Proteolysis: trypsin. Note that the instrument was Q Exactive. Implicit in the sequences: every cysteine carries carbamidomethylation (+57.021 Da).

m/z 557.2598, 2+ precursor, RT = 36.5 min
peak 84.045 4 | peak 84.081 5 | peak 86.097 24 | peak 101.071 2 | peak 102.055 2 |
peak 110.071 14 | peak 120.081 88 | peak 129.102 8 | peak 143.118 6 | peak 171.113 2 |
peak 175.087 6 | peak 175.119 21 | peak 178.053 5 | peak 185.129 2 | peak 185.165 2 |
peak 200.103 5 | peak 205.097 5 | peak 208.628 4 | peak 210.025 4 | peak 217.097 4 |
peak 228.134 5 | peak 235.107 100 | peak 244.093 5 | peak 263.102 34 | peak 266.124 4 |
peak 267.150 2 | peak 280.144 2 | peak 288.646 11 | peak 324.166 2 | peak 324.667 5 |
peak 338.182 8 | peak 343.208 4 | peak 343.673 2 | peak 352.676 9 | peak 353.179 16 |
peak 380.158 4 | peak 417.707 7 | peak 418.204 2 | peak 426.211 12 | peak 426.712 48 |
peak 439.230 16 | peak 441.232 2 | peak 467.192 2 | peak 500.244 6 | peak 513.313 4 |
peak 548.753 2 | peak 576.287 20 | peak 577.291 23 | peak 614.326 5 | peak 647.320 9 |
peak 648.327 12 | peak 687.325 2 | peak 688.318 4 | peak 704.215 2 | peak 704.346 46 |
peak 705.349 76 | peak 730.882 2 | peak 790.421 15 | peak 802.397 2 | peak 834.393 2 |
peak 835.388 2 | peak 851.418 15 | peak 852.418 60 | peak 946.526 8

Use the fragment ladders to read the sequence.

The precursor sits at m/z 557.2598 with charge 2+, so the neutral mass is 1112.505 Da.

For the y series, read from the C-terminus and start from water plus a proton (19.018):
y1 175.119: +156.101 = R
y2 338.182: +163.063 = Y
y3 439.230: +101.048 = T
y4 576.287: +137.057 = H
y5 647.320: +71.033 = A
y6 704.346: +57.026 = G
y7 851.418: +147.072 = F
Delta mass, final y ion to intact peptide (MH+): 262.09 = a gap that fits D + F, or M + M (order open)

b ions in order from the N-terminus, measured from a proton (1.007):
b2 263.102: +262.095 = a gap that fits D + F, or M + M (order open)
b4 467.192: +204.090 = a gap that fits F + G (order open)

What the steps support is {262.095}FGAHTYR; they leave the rest open.

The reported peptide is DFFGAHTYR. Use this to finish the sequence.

DF accounts for the 262.095 gap (calc. 262.095).
The whole peptide comes to 1112.504 Da, against 1112.505 measured.

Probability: 99%
Annotation:
ion	m/z
a2	235.11
immonium F	120.08
y6	704.35
b2	263.10
y1	175.12
y4	576.29
y3	439.23
y7	851.42
immonium H	110.07
y7²⁺	426.21
y4²⁺	288.65
y5	647.32
y6²⁺	352.68
y2	338.18
int. FG	205.10
int. GAH	266.12
y5²⁺	324.17
y6-NH3	687.33
y7-NH3	834.39
y6-H2O²⁺	343.67
b4	467.19